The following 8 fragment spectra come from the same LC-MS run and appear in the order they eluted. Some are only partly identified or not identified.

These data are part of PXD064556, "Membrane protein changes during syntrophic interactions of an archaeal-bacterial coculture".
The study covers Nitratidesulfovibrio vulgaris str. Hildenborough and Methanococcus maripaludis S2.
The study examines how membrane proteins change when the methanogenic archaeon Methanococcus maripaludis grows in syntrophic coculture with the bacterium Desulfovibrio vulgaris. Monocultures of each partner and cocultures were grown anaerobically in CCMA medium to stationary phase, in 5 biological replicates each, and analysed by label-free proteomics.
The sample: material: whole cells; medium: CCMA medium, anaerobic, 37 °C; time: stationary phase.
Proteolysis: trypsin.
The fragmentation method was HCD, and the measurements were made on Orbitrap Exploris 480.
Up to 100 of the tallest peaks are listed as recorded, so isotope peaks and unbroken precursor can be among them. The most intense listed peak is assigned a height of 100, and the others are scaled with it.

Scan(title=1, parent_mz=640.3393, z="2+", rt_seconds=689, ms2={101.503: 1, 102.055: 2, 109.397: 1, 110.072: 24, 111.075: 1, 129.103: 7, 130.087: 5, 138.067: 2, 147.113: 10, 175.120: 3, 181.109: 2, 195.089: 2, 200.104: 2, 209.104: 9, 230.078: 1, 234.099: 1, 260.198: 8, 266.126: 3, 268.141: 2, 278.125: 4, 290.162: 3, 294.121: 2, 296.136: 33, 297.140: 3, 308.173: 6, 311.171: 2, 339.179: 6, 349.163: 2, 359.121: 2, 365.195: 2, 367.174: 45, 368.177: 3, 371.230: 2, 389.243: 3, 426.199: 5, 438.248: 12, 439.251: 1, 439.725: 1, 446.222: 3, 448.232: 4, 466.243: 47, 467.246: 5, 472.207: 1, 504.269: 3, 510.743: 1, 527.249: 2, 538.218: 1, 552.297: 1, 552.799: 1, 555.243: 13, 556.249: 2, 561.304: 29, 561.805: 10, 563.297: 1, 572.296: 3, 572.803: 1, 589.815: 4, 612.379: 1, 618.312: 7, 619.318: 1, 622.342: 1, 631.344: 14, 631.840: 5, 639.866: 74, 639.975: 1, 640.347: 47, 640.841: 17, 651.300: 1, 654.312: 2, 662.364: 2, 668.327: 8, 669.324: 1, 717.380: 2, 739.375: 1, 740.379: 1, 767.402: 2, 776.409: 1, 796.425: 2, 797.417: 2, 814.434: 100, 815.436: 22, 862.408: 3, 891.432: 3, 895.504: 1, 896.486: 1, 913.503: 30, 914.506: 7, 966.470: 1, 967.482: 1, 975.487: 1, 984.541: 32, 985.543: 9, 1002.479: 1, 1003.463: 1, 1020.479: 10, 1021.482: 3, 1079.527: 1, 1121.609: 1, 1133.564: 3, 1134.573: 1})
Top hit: TGHAVPVNDEIK (0.99)
Mods: none; Molecular formula: C55H90N16O19; Precursor mass error: +5.6 ppm; Explained intensity: 74%; Precursor neutral mass: 1278.664 Da
Fragment ions: imm E = 102.055 | imm H = 110.072 | imm H 13C = 111.075 | y1-H2O = 129.103 | y1-NH3 = 130.087 | y1 = 147.113 | internal HA-CO = 181.109 | internal GH = 195.089 | internal HA = 209.104 | internal ND = 230.078 | y2 = 260.198 | internal GHA = 266.126 | a3 = 268.141 | b3-H2O = 278.125 | b3 = 296.136 | b3 13C = 297.140 | internal HAV = 308.173 | internal PVN = 311.171 | a4 = 339.179 | b4-H2O = 349.163 | internal NDE = 359.121 | internal GHAV = 365.195 | b4 = 367.174 | b4 13C = 368.177 | y3-H2O = 371.230 | y3 = 389.243 | internal PVND = 426.199 | a5 = 438.248 | a5 13C = 439.251 | b9(2+) = 446.222 | b5-H2O = 448.232 | b5 = 466.243 | b5 13C = 467.246 | internal NDEI = 472.207 | y4 = 504.269 | b10(2+) = 510.743 | y10-H2O(2+) = 552.297 | y10-H2O(2+) 13C = 552.799 | internal PVNDE = 555.243 | internal PVNDE 13C = 556.249 | y10(2+) = 561.304 | y10(2+) 13C = 561.805 | b6 = 563.297 | y11(2+) = 589.815 | y5 = 618.312 | y5 13C = 619.318 | b7 = 662.364 | internal PVNDEI = 668.327 | internal PVNDEI 13C = 669.324 | y6 = 717.380 | b8 = 776.409 | y7-H2O = 796.425 | y7 = 814.434 | y7 13C = 815.436 | b9 = 891.432 | y8 = 913.503 | y8 13C = 914.506 | y9 = 984.541 | y9 13C = 985.543 | b10 = 1020.479 | b10 13C = 1021.482 | y10 = 1121.609 | b11 = 1133.564 | b11 13C = 1134.573

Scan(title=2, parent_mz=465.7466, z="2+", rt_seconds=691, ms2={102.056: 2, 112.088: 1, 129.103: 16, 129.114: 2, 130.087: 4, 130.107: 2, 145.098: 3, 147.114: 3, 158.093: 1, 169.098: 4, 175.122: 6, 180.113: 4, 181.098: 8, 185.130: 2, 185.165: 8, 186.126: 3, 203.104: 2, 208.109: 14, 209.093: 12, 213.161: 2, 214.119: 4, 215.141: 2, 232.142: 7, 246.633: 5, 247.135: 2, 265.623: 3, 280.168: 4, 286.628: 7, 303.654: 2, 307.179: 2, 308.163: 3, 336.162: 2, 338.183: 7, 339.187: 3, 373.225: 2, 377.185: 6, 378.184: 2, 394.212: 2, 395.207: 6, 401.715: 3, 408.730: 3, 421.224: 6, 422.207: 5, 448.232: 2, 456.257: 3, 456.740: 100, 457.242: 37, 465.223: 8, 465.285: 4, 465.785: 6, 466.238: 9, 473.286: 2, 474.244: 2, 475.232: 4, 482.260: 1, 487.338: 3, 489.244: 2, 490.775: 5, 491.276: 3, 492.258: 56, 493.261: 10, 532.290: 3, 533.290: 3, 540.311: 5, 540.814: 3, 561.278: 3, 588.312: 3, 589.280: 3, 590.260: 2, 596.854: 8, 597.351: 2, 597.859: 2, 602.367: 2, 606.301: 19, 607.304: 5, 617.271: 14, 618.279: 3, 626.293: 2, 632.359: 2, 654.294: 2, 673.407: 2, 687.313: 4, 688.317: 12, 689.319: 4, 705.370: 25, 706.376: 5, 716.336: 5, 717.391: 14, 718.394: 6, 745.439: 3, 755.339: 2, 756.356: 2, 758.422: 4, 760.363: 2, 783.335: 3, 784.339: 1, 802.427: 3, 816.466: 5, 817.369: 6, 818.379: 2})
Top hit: QPVNPYGR (0.99)
Mods: none; Molecular formula: C41H63N13O12; Precursor mass error: +7.2 ppm; Explained intensity: 55%; Precursor neutral mass: 929.479 Da
Fragment ions: imm R-NH3 = 112.088 | imm R = 129.114 | y1-NH3 = 158.093 | y1 = 175.122 | internal VN-CO = 186.126 | b2-H2O = 208.109 | b2-NH3 = 209.093 | internal VN = 214.119 | y2 = 232.142 | y4(2+) = 246.633 | y4(2+) 13C = 247.135 | y5(2+) = 303.654 | b3-H2O = 307.179 | b3-NH3 = 308.163 | y3 = 395.207 | y7(2+) = 401.715 | b4-H2O = 421.224 | b4-NH3 = 422.207 | precursor-H2O(2+) = 456.740 | precursor-H2O(2+) 13C = 457.242 | y4-NH3 = 475.232 | y4 = 492.258 | y4 13C = 493.261 | y5-NH3 = 589.280 | y5 = 606.301 | y5 13C = 607.304 | y6 = 705.370 | y6 13C = 706.376 | y7 = 802.427

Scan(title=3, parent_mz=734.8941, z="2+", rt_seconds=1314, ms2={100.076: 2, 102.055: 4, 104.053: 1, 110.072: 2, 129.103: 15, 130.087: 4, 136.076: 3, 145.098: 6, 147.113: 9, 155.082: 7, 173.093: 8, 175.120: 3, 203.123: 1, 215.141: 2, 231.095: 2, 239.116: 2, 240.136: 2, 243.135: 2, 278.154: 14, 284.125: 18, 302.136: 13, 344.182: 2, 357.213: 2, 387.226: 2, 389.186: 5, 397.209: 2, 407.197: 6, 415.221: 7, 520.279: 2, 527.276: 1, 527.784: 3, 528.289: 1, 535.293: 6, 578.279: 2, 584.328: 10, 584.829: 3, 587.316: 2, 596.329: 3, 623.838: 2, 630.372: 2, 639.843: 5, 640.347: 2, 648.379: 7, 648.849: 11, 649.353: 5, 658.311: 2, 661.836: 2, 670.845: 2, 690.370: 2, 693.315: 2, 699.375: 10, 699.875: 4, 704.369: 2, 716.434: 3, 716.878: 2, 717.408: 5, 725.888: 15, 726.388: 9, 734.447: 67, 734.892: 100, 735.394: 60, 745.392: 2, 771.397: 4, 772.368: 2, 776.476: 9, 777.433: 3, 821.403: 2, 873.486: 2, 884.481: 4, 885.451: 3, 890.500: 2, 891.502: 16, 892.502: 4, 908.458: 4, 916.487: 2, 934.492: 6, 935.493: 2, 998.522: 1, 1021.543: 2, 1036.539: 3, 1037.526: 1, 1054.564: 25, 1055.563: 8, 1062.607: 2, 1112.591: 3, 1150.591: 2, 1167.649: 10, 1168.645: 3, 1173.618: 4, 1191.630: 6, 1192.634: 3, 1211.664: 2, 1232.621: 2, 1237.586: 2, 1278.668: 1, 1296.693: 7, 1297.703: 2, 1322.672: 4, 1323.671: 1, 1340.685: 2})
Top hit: ATELYDKLKEMK (0.99)
Mods: none; Molecular formula: C65H109N15O21S; Precursor mass error: +6.3 ppm; Explained intensity: 77%; Precursor neutral mass: 1467.774 Da
Fragment ions: imm E = 102.055 | imm M = 104.053 | y1-H2O = 129.103 | y1-NH3 = 130.087 | imm Y = 136.076 | a2 = 145.098 | y1 = 147.113 | b2-H2O = 155.082 | b2 = 173.093 | internal EL-CO = 215.141 | internal EL = 243.135 | y2 = 278.154 | b3-H2O = 284.125 | b3 = 302.136 | internal TEL = 344.182 | internal DKL = 357.213 | a4 = 387.226 | y3-H2O = 389.186 | b4-H2O = 397.209 | y3 = 407.197 | b4 = 415.221 | internal LYDK = 520.279 | y8(2+) = 527.784 | y8(2+) 13C = 528.289 | y4 = 535.293 | b5 = 578.279 | y9(2+) = 584.328 | y9(2+) 13C = 584.829 | b10-H2O(2+) = 587.316 | y5-H2O = 630.372 | y10-H2O(2+) = 639.843 | y10-H2O(2+) 13C = 640.347 | y5 = 648.379 | y10(2+) = 648.849 | y10(2+) 13C = 649.353 | b11(2+) = 661.836 | y11-H2O(2+) = 690.370 | b6 = 693.315 | y11(2+) = 699.375 | y11(2+) 13C = 699.875 | precursor-H2O(2+) = 725.888 | precursor-H2O(2+) 13C = 726.388 | precursor(2+) = 734.892 | precursor(2+) 13C = 735.394 | y6 = 776.476 | b7 = 821.403 | y7-H2O = 873.486 | y7 = 891.502 | y7 13C = 892.502 | b8-H2O = 916.487 | b8 = 934.492 | b8 13C = 935.493 | y8 = 1054.564 | y8 13C = 1055.563 | y9 = 1167.649 | y9 13C = 1168.645 | b10-H2O = 1173.618 | b10 = 1191.630 | b10 13C = 1192.634 | y10 = 1296.693 | y10 13C = 1297.703 | b11 = 1322.672 | b11 13C = 1323.671

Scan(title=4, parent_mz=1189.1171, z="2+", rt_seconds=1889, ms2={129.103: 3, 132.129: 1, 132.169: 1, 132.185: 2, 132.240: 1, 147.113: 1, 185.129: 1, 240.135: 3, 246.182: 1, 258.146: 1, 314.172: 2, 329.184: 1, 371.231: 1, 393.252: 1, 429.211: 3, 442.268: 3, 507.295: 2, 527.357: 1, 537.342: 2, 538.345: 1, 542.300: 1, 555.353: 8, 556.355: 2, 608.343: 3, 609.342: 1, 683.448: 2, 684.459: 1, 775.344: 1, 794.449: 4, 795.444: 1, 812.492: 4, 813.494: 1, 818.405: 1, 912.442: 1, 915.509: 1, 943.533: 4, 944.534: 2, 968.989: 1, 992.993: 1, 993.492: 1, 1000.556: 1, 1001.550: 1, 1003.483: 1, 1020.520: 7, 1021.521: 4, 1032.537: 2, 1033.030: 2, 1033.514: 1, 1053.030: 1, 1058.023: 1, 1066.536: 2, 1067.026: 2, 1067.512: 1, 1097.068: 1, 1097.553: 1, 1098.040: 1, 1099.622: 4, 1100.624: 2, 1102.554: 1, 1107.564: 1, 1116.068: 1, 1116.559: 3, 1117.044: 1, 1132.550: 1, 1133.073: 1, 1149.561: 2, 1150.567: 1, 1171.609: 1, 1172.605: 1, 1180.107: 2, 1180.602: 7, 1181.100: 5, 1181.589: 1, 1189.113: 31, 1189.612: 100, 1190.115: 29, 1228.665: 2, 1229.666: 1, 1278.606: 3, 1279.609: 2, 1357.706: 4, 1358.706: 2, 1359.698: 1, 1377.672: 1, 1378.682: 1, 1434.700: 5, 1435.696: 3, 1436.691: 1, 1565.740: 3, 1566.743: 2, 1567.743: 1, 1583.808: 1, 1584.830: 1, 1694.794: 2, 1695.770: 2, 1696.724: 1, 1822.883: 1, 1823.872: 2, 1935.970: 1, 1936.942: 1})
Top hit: LAEKLKEMGVEEPEWTNFVK (0.99)
Mods: none; Molecular formula: C108H169N25O33S; Precursor mass error: +6.8 ppm; Explained intensity: 49%; Precursor neutral mass: 2376.220 Da
Fragment ions: y1-H2O = 129.103 | y1 = 147.113 | b2 = 185.129 | internal EK-H2O = 240.135 | y2 = 246.182 | internal EK = 258.146 | b3 = 314.172 | internal AEK = 329.184 | internal EKL = 371.231 | y3 = 393.252 | b4 = 442.268 | y4 = 507.295 | a5 = 527.357 | b5-H2O = 537.342 | b5-H2O 13C = 538.345 | b5 = 555.353 | b5 13C = 556.355 | y5 = 608.343 | y5 13C = 609.342 | b6 = 683.448 | internal PEWTNF = 775.344 | b7 = 812.492 | b7 13C = 813.494 | b8 = 943.533 | b8 13C = 944.534 | b17(2+) = 992.993 | b17(2+) 13C = 993.492 | b9 = 1000.556 | y8-NH3 = 1003.483 | y8 = 1020.520 | y8 13C = 1021.521 | y17(2+) = 1032.537 | b18-NH3(2+) = 1058.023 | b18(2+) = 1066.536 | y18(2+) = 1097.068 | b10 = 1099.622 | b10 13C = 1100.624 | b19(2+) = 1116.068 | y9-NH3 = 1132.550 | y9 = 1149.561 | y9 13C = 1150.567 | precursor-H2O(2+) = 1180.107 | precursor-NH3(2+) = 1180.602 | precursor-NH3(2+) 13C = 1181.100 | precursor(2+) = 1189.113 | b11 = 1228.665 | b11 13C = 1229.666 | y10 = 1278.606 | y10 13C = 1279.609 | b12 = 1357.706 | b12 13C = 1358.706 | b12 13C2 = 1359.698 | y11 = 1377.672 | y11 13C = 1378.682 | y12 = 1434.700 | y12 13C = 1435.696 | y12 13C2 = 1436.691 | y13 = 1565.740 | y13 13C = 1566.743 | y13 13C2 = 1567.743 | b14 = 1583.808 | y14 = 1694.794 | y15 = 1822.883 | y15 13C = 1823.872 | y16 = 1935.970

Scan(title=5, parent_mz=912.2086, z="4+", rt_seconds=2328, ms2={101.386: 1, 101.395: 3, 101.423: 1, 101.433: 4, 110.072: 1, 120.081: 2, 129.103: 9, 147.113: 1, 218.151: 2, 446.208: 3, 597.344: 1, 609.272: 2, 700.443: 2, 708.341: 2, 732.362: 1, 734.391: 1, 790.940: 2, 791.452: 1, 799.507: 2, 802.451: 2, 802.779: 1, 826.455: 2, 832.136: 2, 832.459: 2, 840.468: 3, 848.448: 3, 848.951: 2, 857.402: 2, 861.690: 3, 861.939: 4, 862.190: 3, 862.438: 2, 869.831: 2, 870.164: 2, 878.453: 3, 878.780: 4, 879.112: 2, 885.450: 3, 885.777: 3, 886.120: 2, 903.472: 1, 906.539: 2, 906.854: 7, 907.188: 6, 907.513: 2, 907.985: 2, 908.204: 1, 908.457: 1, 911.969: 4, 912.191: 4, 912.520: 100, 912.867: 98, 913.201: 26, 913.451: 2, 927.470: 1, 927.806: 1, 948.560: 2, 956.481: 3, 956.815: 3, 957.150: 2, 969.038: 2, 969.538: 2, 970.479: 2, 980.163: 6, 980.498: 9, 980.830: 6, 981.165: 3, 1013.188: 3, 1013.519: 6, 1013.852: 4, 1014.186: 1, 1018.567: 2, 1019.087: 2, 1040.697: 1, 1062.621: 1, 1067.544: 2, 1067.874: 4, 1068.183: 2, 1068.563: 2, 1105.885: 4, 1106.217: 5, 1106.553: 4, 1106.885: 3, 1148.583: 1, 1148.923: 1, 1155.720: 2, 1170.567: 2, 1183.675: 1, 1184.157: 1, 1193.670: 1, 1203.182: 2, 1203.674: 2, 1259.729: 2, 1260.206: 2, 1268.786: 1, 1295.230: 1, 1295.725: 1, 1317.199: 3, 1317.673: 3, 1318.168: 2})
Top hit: AMKDYVASFPYAAIARDQLAHGVAELSTHDNQR (0.99)
Mods: none; Molecular formula: C159H245N47O50S; Precursor mass error: +7.1 ppm; Explained intensity: 23%; Precursor neutral mass: 3644.805 Da
Fragment ions: imm H = 110.072 | imm F = 120.081 | b4 = 446.208 | b5 = 609.272 | b6 = 708.341 | y13(2+) = 732.362 | y7 = 857.402 | y31(4+) = 861.690 | y31(4+) 13C = 861.939 | y31(4+) 13C2 = 862.190 | y31(4+) 13C3 = 862.438 | b16(2+) = 878.453 | y25(3+) = 927.470 | y25(3+) 13C = 927.806 | y26(3+) = 956.481 | y26(3+) 13C = 956.815 | y26(3+) 13C2 = 957.150 | y8 = 970.479 | y27(3+) = 980.163 | y27(3+) 13C = 980.498 | y27(3+) 13C2 = 980.830 | y27(3+) 13C3 = 981.165 | y28(3+) = 1013.188 | y28(3+) 13C = 1013.519 | y28(3+) 13C2 = 1013.852 | y28(3+) 13C3 = 1014.186 | y29(3+) = 1067.544 | y29(3+) 13C = 1067.874 | y30(3+) = 1105.885 | y30(3+) 13C = 1106.217 | y30(3+) 13C2 = 1106.553 | y30(3+) 13C3 = 1106.885 | y31(3+) = 1148.583 | y31(3+) 13C = 1148.923 | y10 = 1170.567

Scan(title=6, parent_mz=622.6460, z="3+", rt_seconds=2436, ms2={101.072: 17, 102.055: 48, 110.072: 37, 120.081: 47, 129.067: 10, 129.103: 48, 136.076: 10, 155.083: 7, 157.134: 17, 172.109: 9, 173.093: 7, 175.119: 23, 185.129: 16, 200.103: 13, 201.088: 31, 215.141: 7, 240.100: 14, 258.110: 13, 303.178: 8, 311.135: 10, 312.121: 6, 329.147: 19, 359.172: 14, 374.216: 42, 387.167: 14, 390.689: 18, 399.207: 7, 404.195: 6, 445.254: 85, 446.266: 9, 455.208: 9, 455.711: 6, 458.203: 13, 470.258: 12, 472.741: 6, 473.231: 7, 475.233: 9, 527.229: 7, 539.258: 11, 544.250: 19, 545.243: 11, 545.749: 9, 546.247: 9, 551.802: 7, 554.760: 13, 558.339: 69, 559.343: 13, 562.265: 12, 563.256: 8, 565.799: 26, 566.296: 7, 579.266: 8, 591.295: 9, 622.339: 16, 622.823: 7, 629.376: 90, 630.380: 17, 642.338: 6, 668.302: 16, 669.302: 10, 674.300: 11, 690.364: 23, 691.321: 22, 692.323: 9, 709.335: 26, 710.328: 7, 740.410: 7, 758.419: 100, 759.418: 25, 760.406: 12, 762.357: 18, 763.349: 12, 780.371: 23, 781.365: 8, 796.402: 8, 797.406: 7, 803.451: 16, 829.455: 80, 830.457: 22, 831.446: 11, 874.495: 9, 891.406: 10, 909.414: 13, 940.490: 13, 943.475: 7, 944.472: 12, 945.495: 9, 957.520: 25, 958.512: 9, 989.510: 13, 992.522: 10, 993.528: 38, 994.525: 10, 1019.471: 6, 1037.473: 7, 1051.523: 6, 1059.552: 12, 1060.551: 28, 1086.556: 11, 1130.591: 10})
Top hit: QAGFASFAEQAEALAAQR (0.99)
Mods: none; Molecular formula: C81H124N24O27; Precursor mass error: +5.0 ppm; Explained intensity: 65%; Precursor neutral mass: 1864.916 Da
Fragment ions: a1 = 101.072 | imm E = 102.055 | imm F = 120.081 | internal AG = 129.067 | internal AL-CO = 157.134 | a2 = 172.109 | internal AE-CO = 173.093 | y1 = 175.119 | internal AL = 185.129 | b2 = 200.103 | internal AE = 201.088 | b3-NH3 = 240.100 | internal EQ = 258.110 | y2 = 303.178 | internal AEQ-H2O = 311.135 | internal AEQ = 329.147 | y3 = 374.216 | b4-NH3 = 387.167 | b4 = 404.195 | y4 = 445.254 | b5-NH3 = 458.203 | y9-H2O(2+) = 470.258 | b5 = 475.233 | b6-H2O = 544.250 | b6-NH3 = 545.243 | y5 = 558.339 | y5 13C = 559.343 | b6 = 562.265 | y6 = 629.376 | y6 13C = 630.380 | b7-H2O = 691.321 | b7-H2O 13C = 692.323 | b7 = 709.335 | y7-H2O = 740.410 | y7 = 758.419 | y7 13C = 759.418 | b8-H2O = 762.357 | b8-NH3 = 763.349 | b8 = 780.371 | y15-H2O(2+) = 796.402 | y8 = 829.455 | y8 13C = 830.457 | b9-H2O = 891.406 | b9 = 909.414 | y9-NH3 = 940.490 | y9 = 957.520 | b10-H2O = 1019.471 | b10 = 1037.473 | y10 = 1086.556

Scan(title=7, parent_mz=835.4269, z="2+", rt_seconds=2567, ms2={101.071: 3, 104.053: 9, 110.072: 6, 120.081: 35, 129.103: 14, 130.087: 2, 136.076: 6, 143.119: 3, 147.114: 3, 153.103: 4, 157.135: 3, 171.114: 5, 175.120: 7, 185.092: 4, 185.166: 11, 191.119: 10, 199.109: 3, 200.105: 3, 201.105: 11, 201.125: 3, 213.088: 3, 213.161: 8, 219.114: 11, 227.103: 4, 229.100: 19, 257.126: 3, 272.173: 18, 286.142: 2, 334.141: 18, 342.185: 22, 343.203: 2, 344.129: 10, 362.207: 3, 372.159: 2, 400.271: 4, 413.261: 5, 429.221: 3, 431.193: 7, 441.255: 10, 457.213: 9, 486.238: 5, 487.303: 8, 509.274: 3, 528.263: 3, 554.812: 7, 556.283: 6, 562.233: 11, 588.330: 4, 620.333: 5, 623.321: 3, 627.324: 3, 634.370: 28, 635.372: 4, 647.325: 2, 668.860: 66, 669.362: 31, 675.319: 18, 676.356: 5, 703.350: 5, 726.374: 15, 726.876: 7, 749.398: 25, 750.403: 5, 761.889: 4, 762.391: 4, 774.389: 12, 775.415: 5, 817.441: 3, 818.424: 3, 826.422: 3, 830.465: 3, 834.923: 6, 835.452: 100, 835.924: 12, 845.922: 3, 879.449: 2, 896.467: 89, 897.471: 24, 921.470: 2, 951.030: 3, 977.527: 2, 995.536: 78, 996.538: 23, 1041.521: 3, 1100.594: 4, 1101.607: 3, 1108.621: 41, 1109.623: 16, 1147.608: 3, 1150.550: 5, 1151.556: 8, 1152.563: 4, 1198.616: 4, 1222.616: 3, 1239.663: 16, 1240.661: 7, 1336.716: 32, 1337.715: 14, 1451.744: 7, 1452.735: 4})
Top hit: AFDLLDM(ox)VGLADFAR (0.55)
Precursor neutral mass: 1668.839 Da
Fragment ions: imm M = 104.053 | imm F = 120.081 | y1 = 175.120 | a2 = 191.119 | b2-H2O = 201.105 | b2 = 219.114 | b3 = 334.141 | b4-H2O = 429.221 | y12(2+) = 668.860 | y12(2+) 13C = 669.362 | y13(2+) = 726.374 | y13(2+) 13C = 726.876 | y7 = 749.398 | y7 13C = 750.403 | precursor-H2O(2+) = 826.422 | y8-H2O = 830.465 | y12 = 1336.716 | y12 13C = 1337.715 | y13 = 1451.744 | y13 13C = 1452.735

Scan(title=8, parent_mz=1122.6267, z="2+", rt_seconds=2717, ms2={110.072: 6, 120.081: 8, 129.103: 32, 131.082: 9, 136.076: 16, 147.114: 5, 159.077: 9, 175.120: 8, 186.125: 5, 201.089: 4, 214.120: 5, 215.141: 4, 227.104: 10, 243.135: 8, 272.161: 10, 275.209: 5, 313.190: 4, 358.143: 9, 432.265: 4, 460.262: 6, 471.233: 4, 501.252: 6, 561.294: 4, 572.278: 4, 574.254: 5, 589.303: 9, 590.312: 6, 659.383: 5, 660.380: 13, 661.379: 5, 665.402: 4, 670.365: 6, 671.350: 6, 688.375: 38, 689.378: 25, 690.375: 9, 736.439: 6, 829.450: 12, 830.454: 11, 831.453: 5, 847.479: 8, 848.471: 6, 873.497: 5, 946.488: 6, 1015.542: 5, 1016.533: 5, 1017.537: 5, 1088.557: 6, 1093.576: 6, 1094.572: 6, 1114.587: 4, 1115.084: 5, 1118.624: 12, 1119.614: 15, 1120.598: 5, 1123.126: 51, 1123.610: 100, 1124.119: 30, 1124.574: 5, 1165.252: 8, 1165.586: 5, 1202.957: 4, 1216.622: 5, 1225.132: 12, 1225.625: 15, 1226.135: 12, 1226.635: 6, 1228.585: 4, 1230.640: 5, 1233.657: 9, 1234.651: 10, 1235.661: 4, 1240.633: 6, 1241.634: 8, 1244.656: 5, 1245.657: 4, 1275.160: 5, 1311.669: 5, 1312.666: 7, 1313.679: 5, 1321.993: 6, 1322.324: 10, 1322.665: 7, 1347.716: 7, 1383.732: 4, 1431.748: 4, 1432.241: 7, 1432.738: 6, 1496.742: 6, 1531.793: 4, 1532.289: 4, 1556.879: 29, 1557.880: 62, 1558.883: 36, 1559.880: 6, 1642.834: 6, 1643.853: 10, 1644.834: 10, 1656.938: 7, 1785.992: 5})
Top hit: KSMIEVPLIDGTLPYEILGR (0.90)
Mods: none; Molecular formula: C102H170N24O30S; Precursor mass error: +6.8 ppm; Explained intensity: 24%; Precursor neutral mass: 2243.239 Da
Fragment ions: imm Y = 136.076 | y1 = 175.120 | internal GTL = 272.161 | a4 = 432.265 | b4 = 460.262 | b5-NH3 = 572.278 | b5 = 589.303 | a6 = 660.380 | a6 13C = 661.379 | b6-H2O = 670.365 | b6-NH3 = 671.350 | b6 = 688.375 | b6 13C = 689.378 | b6 13C2 = 690.375 | b15(2+) = 829.450 | y7 = 847.479 | y10 = 1118.624 | y11-NH3 = 1216.622 | y11 = 1233.657 | y11 13C = 1234.651 | y11 13C2 = 1235.661 | y14 = 1556.879